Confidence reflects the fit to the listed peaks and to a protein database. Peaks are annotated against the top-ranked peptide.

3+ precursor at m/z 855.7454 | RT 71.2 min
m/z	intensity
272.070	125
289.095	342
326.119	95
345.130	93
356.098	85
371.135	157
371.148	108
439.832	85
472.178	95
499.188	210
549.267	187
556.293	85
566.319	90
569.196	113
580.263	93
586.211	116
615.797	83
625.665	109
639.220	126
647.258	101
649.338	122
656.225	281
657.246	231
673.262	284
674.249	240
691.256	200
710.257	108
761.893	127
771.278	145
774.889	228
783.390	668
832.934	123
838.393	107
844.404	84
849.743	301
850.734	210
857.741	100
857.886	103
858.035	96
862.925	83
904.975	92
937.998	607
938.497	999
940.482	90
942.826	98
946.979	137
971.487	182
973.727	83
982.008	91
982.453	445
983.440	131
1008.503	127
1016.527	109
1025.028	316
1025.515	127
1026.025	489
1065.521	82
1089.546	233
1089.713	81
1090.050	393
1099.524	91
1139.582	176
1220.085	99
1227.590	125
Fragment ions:
556.293  y4
1099.524  y8
1227.590  y9
783.390  y12²⁺
832.934  y13²⁺
937.998  y15²⁺
1025.028  y17²⁺
1089.546  y18²⁺
289.095  b2
691.256  b6
774.889  y12-NH3²⁺
1016.527  y17-NH3²⁺
272.070  b2-NH3
371.135  b3-NH3
499.188  b4-H2O
673.262  b6-H2O
674.249  b6-NH3
982.453  b9-H2O
983.440  b9-NH3
849.743  precursor-H2O³⁺
938.497  y15²⁺ isotope
1090.050  y18²⁺ isotope
Best candidate: QC(+57.02)VESSPLVPIQQEWLDHMLR [45%]; alternatively QC(+57.02)VESSPIVPIQQEWLDHMLR [45%]
Neutral mass: 2564.214 Da

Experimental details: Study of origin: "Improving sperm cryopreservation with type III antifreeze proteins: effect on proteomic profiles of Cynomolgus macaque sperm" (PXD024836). The sample: organism: Macaca fascicularis; material: sperm. The enzyme used for digestion was trypsin. Data were collected on timsTOF Pro.